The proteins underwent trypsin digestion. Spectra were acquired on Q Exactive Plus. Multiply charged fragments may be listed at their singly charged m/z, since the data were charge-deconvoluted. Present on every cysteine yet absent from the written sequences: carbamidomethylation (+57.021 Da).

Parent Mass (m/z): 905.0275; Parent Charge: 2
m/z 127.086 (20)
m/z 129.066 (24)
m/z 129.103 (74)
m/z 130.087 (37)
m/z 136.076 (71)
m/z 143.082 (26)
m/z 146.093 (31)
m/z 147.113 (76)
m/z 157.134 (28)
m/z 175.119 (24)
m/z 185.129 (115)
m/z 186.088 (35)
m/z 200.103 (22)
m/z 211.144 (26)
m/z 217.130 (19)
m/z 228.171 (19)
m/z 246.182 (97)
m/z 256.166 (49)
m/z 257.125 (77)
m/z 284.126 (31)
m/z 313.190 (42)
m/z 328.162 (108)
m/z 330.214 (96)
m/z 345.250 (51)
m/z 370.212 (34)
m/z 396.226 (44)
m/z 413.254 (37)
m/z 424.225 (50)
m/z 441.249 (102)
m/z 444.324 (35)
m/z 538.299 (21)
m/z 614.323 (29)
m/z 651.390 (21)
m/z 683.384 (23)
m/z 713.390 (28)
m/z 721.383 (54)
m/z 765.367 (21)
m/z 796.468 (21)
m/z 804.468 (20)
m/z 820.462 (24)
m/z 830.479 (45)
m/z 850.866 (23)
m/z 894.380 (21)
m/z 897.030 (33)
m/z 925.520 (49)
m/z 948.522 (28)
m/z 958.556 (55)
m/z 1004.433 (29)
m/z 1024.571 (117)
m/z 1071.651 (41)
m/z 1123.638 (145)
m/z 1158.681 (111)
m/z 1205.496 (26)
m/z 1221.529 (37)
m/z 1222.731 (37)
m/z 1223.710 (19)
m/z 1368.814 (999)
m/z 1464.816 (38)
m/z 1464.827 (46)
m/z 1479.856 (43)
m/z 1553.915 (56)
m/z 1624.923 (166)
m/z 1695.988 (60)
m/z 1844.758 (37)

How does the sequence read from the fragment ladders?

The precursor, m/z 905.0275 with charge state 2+, has neutral mass 1808.040 Da.

y series read C-terminus first; origin at water plus a proton (19.018):
y1 147.113: +128.095 = K
y2 246.182: +99.069 = V
y3 345.250: +99.068 = V
y4 444.324: +99.074 = V
y ion 830.479: +386.155 = an unassigned stretch
y ion 958.556: +128.077 = K
y ion 1071.651: +113.095 = L/I
y ion 1158.681: +87.030 = S
y ion 1368.814: +210.133 = maybe L/I + P; order not shown
y ion 1624.923: +256.109 = maybe Q + Q
Intact peptide (MH+) less the final y ion: 184.12 = maybe A + L/I; order not shown

b series, N-terminal end first, starting from the mass of a proton (1.007):
b2 185.129: +184.122 = maybe A + L/I; order not shown
b3 256.166: +71.037 = A
b4 313.190: +57.024 = G
b5 441.249: +128.059 = Q
b6 538.299: +97.050 = P
b7 651.390: +113.091 = L/I
b ion 1464.816: +813.426 = an unassigned stretch
Gap from the last b ion to MH+ - H2O: 326.22 = an unassigned stretch

So far the sequence reads <gap 184.122>AGQPLSLK<gap 386.155>VVVK, with masses in place of the unread parts. Mass does not tell L from I, so L stands for either.

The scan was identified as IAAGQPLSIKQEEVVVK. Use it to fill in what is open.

184.122: IA, 184.121 by calculation
386.155: QEE, 386.144 by calculation
Calculated mass 1808.041 Da; observed 1808.040 Da.

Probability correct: 99%
Peaks accounted for: 129.066 = internal AG | 129.103 = y1-H2O | 130.087 = y1-NH3 | 143.082 = internal AA | 147.113 = y1 | 157.134 = a2 | 185.129 = b2 | 186.088 = internal GQ | 200.103 = internal AAG | 211.144 = internal PL | 228.171 = a3 | 246.182 = y2 | 256.166 = b3 | 257.125 = internal AGQ | 313.190 = b4 | 328.162 = internal AAGQ | 345.250 = y3 | 396.226 = internal GQPL | 413.254 = a5 | 424.225 = b5-NH3 | 441.249 = b5 | 444.324 = y4 | 538.299 = b6 | 651.390 = b7 | 683.384 = b13++ | 721.383 = b8-NH3 | 804.468 = y15-NH3++ | 830.479 = y7 | 958.556 = y8 | 1071.651 = y9 | 1158.681 = y10 | 1368.814 = y12 | 1464.816 = b14 | 1479.856 = y13-NH3 | 1553.915 = y14 | 1624.923 = y15 | 1695.988 = y16